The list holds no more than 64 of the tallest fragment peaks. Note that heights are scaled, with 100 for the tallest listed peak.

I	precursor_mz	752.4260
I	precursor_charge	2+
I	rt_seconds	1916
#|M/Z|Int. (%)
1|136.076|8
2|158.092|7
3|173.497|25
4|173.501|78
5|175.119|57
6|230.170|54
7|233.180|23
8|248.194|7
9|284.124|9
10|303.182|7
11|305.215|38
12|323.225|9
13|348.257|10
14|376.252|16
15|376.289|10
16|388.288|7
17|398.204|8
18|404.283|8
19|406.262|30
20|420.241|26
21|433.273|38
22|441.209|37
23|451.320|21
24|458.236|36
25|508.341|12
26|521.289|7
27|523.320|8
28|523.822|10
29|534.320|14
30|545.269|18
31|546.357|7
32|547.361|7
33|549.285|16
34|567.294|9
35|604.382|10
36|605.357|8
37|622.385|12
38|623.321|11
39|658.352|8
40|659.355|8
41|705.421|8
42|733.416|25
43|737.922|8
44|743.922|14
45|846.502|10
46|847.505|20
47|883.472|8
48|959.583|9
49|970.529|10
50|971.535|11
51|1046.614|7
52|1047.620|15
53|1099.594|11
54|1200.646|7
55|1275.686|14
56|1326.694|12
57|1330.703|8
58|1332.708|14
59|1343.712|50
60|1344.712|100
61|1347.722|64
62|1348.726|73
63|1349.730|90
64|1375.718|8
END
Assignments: y1 (175.12); y4 (458.24); y5 (545.27); y6 (658.35); y9 (970.53); b1 (406.26); b2 (534.32); b3 (605.36); b4 (733.42); b5 (846.50); b6 (959.58); b7 (1046.61); y1-NH3 (158.09); y4-NH3 (441.21); a4 (705.42); PGE internal (284.12); tag ion (305.22); y9 isotope (971.54)
Rank 1: [+304.2071]-TQAQLLSPGER, probability 0.99
Modifications: a TMTpro tag on the N-terminus
Molecular formula: C58[13C]7H111N17[15N]2O21
Monoisotopic mass: 1502.8377 Da
Precursor mass error: -0.2 ppm
Share of listed intensity explained: 26%
Cleavages seen: 8 of 10
Organism: Rattus norvegicus

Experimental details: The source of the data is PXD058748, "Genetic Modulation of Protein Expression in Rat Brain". The sample was obtained from Rattus norvegicus. Conditions of this sample: material: whole brain. The digestion used trypsin. Note that the data were acquired on Orbitrap Fusion with HCD fragmentation.